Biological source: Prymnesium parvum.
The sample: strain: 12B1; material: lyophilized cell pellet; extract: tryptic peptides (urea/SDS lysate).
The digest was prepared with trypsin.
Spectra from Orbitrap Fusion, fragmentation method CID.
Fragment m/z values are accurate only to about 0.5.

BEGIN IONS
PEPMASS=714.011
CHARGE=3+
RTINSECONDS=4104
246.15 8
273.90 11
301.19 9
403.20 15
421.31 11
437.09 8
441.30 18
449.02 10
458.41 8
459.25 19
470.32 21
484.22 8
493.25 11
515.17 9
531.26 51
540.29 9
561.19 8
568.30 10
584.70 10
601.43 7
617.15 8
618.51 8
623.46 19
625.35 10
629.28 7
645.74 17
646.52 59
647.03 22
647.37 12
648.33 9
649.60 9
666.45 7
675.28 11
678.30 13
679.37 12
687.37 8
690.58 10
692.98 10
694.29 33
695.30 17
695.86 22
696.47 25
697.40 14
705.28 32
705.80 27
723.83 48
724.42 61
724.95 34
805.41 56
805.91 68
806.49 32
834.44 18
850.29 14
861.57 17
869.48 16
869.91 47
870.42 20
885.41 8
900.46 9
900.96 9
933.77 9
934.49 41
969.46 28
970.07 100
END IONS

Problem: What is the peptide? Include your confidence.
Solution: AMAEQYGVPVILHTDHC[Carbamidomethyl]AK
Est. probability: 0.99
Could also be: none

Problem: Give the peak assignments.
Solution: 515.17: y4; 645.74: y11++; 723.83: y13++; 805.91: y14++; 869.91: y15++; 969.46: y17++; 690.58: y18+++; 403.20: b4; 531.26: b5; 694.29: b6; 850.29: b8; 705.28: b13++; 696.47: b13-H2O++; 246.15: a3

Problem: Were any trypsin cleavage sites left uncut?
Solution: Zero missed sites.

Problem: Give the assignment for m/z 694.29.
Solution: mz=694.29; ion=b6; description=the first 6 residues (AMAEQY), charge 1+

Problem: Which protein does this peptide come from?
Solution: fructose-bisphosphate aldolase (AB1Y20_009884, A0AB34K6M5), residues 151 to 169.

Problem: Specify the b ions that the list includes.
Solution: b4, b5, b6, b8 and b13.